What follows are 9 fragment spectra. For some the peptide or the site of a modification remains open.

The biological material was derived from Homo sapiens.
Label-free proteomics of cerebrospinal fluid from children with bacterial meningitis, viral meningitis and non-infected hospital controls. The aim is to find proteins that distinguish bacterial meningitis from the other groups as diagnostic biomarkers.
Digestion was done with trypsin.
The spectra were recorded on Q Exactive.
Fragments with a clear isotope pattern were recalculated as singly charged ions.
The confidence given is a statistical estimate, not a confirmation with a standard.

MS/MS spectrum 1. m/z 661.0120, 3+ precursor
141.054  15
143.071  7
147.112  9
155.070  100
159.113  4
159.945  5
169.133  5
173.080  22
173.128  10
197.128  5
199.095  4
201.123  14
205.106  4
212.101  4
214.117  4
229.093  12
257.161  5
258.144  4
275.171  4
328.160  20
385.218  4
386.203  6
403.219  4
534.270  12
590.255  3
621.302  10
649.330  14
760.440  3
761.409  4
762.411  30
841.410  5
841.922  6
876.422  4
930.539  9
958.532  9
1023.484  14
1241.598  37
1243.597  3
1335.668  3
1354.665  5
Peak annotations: no assignments
Call: no reliable match

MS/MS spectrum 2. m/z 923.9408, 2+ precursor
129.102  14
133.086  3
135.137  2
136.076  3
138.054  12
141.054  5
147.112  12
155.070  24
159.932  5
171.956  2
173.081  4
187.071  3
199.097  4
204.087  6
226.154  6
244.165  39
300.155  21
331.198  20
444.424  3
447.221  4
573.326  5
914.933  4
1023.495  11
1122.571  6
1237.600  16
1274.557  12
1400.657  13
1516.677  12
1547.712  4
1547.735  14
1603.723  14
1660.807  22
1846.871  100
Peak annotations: y1 +K at 147.112, y2 +P at 244.165, y3 +S at 331.198, y5 +LE at 573.326, y9 at 1023.495, y10 +V at 1122.571, y11 +D at 1237.600, y12 +Y at 1400.657, y13 +F at 1547.735, y14 +L at 1660.807, b2 +AD at 187.071, b3 +L at 300.155, b4 +F at 447.221, b11 at 1274.557, b13 +LE at 1516.677, b14 +S at 1603.723, y1-H2O at 129.102, y2-H2O at 226.154, prec-H2O 2+ at 914.933, prec at 1846.871, Y immonium at 136.076
Call: ADLFYDVEALDLESPK + a sodium ion in place of a proton (+21.982 Da) (site open)
Conf.: strong, 90%

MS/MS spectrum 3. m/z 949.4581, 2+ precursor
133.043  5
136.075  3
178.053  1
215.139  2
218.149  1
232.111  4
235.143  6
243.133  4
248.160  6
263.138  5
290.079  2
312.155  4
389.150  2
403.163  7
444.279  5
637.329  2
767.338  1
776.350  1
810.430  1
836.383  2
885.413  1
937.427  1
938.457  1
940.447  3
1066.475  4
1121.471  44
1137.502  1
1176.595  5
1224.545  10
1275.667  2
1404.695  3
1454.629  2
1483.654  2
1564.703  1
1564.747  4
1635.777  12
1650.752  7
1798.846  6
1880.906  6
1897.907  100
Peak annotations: no assignments
Call: unknown

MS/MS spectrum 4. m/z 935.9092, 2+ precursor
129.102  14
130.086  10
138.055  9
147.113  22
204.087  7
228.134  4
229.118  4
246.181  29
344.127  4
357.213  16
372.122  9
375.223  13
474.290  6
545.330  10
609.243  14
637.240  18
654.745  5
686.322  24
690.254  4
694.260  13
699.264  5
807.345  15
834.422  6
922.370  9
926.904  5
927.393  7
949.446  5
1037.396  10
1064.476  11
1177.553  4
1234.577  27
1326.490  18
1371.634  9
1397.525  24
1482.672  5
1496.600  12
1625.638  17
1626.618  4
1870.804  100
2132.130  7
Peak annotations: y1 +K at 147.113, y2 +V at 246.181, y3 +E at 375.223, y4 +V at 474.290, y5 +A at 545.330, y8 +SSD at 834.422, y9 +D at 949.446, y10 +D at 1064.476, y11 +I at 1177.553, y12 +G at 1234.577, y13 +H at 1371.634, y13 2+ at 686.322, y14 +Q[Ammonia-loss] at 1482.672, b5 at 637.240, b6 +G at 694.260, b7 +I at 807.345, b8 +D at 922.370, b9 +D at 1037.396, b12 +SSD at 1326.490, b13 +A at 1397.525, b13 2+ at 699.264, b14 +V at 1496.600, b15 +E at 1625.638, y1-H2O at 129.102, y1-NH3 at 130.086, y3-H2O at 357.213, b12-H2O 2+ at 654.745, b13-H2O 2+ at 690.254, a5 at 609.243, prec-H2O 2+ at 926.904, prec-NH3 2+ at 927.393, prec at 1870.804, internal-EV at 229.118
Call: C[Carbamidomethyl]EVQ[Ammonia-loss]HGIDDSSDAVEVK
Conf.: weak, 50%

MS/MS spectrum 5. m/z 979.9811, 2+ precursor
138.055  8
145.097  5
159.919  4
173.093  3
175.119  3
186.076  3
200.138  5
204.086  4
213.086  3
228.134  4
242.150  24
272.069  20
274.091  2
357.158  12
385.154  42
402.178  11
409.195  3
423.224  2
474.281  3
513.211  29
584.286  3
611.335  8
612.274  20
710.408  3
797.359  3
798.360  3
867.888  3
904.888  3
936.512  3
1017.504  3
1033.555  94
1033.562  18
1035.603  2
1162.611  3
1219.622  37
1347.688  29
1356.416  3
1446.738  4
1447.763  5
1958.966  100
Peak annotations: y1 +R at 175.119, y3 +WL at 474.281, y4 +H at 611.335, y5 +V at 710.408, y7 +PE at 936.512, y8 +P at 1033.555, y9 +E at 1162.611, y10 +G at 1219.622, y11 +Q at 1347.688, y12 +V at 1446.738, b2 +C[Carbamidomethyl]Q[Ammonia-loss] at 272.069, b3 +L at 385.154, b4 +Q at 513.211, b5 +V at 612.274, b7 +QG at 797.359, a3 at 357.158, a5 at 584.286, internal-QV-CO at 200.138, internal-QV at 228.134, internal-LQ at 242.150, internal-PPEV at 423.224
Call: C[Carbamidomethyl]Q[Ammonia-loss]LQVQGEPPEVHWLR
Conf.: moderate, 65%
Close rivals: C[Carbamidomethyl]QLQ[Ammonia-loss]VQGEPPEVHWLR, very weak, 10%
The site of the modification is ambiguous.

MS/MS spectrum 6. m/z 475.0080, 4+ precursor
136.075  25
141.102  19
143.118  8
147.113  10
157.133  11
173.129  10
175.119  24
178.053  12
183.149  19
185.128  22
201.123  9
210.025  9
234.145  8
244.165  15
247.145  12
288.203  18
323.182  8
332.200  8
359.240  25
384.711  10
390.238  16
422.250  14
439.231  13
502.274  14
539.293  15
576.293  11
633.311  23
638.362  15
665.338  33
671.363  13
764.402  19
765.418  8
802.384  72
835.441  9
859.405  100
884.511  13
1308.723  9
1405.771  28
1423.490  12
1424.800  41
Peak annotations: y1 +R at 175.119, y3 +TY at 439.231, y4 +H at 576.293, y6 +PE at 802.384, b2 +KH[Carbamidomethyl] at 323.182, b3 +V at 422.250, b6 3+ +LFG at 247.145, Y immonium at 136.075
Call: KH[Carbamidomethyl]VLFGTVGVPEHTYR
Conf.: very weak, 15%
Close rivals: [Carbamidomethyl]-KHVLFGTVGVPEHTYR, very weak, 10%; K[Carbamidomethyl]HVLFGTVGVPEHTYR, very weak, 10%
The site of the modification is ambiguous.

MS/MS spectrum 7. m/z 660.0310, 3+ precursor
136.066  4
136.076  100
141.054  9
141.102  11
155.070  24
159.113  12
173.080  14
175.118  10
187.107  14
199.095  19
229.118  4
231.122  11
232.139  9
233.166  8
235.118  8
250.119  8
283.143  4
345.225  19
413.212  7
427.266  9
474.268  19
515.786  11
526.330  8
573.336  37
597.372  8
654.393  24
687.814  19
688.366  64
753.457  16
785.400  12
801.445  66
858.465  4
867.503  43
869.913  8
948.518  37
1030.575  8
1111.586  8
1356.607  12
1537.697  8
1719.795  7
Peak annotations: y1 +R at 175.118, y2 +G at 232.139, y3 +L at 345.225, y4 +E at 474.268, y5 +V at 573.336, y6 +D at 688.366, y7 +L at 801.445, y8 +F at 948.518, y9 +Y at 1111.586, b3 +K[Carbamidomethyl]QI at 427.266, b4 +V at 526.330, b5 +A at 597.372, b6 +G at 654.393, b7 +V at 753.457, b8 +N at 867.503, b9 +Y at 1030.575, b9 2+ at 515.786, internal-LD at 229.118, Y immonium at 136.076
Call: K[Carbamidomethyl]QIVAGVNYFLDVELGR
Conf.: weak, 40%
Close rivals: [Carbamidomethyl]-KQIVAGVNYFLDVELGR, very weak, 30%
The site of the modification is ambiguous.

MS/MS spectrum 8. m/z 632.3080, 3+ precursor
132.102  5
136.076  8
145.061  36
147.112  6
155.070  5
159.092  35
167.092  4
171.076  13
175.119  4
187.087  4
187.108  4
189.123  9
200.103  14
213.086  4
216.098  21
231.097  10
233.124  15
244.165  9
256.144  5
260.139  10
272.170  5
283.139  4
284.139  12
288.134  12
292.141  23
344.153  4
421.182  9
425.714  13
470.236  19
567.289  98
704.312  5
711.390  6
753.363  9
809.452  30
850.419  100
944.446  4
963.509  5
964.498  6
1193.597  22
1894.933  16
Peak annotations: y1 +K at 147.112, y3 +H[Carbamidomethyl]E at 470.236, y4 +P at 567.289, y5 +W at 753.363, y6 +P at 850.419, y6 2+ at 425.714, y7 +L at 963.509, y9 +TE at 1193.597, b2 +SG at 145.061, b3 +A at 216.098, b4 +Q at 344.153, internal-AQ at 200.103, internal-TE-H2O at 213.086, internal-TE at 231.097, internal-PW-CO at 256.144, internal-TW-CO at 260.139, internal-PW at 284.139, internal-TW at 288.134, internal-PH[Carbamidomethyl] at 292.141, internal-PH[Carbamidomethyl]E at 421.182, internal-PWPH[Carbamidomethyl]E at 704.312, W immonium at 159.092
Call: SGAQATWTELPWPH[Carbamidomethyl]EK
Conf.: weak, 55%
Close rivals: SGAQATWTELPWPHE[Carbamidomethyl]K, very weak, 15%
The site of the modification is ambiguous.

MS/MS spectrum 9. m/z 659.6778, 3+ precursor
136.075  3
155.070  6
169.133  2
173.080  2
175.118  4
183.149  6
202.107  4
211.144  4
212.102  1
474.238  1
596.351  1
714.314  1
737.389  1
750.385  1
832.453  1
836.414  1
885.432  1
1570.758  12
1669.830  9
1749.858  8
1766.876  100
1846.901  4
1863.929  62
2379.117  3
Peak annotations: y1 +R at 175.118, y4 +QGN at 474.238, y6 +YL at 750.385, y13 at 1570.758, y14 +V at 1669.830, y15 +P at 1766.876, y16 +P at 1863.929, b2 +IP at 211.144, y15-NH3 at 1749.858, y16-NH3 at 1846.901, b8-NH3 at 832.453, a2 at 183.149, Y immonium at 136.075
Call: IPPVNTNLENLYLQGNR with a sodium ion in place of a proton (+21.982 Da); the site is not settled
Conf.: weak, 40%